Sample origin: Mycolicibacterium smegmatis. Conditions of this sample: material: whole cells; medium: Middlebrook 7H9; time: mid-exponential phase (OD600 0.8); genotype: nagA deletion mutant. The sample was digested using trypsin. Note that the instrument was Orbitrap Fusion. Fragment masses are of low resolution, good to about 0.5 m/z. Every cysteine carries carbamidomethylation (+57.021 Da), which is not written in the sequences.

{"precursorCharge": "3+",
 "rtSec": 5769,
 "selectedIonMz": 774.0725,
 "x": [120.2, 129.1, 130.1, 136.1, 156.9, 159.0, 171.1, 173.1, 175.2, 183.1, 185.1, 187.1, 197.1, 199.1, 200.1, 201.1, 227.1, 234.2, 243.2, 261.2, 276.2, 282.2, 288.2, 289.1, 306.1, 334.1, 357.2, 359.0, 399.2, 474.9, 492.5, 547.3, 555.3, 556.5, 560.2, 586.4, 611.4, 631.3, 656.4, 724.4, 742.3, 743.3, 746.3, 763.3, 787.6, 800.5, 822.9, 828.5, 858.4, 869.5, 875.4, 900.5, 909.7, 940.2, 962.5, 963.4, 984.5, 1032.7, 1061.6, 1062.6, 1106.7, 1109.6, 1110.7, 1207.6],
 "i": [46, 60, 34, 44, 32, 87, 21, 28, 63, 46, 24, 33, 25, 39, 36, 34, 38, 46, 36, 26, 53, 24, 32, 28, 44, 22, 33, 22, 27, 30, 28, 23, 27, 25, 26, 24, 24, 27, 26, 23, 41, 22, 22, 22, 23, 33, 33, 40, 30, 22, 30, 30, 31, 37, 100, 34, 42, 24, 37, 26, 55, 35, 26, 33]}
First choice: NTKLDAVLEFQVSEDELLTR
Confidence in the match: 99%
Next best: none in contention
Mods: none
Formula: C101H166N26O36
Theoretical neutral mass: 2319.1958 Da
Source protein: Adenylate kinase (adk, A0QSH8)
Position in protein: 104-123
Measured neutral mass: 2319.196 Da
Order not fixed by the main ion series: N1-V7, L8-E9, F10-Q11, E16-L18
Peak annotations:
175.2  y1
276.2  y2
631.3  y5
746.3  y6
875.4  y7
962.5  y8
1061.6  y9
742.3  b7
984.5  b9
586.4  y10-H2O++
555.3  b5-NH3
724.4  b7-H2O or y12-H2O++
120.2  imm. F
743.3  b7 13C
963.4  y8 13C
1062.6  y9 13C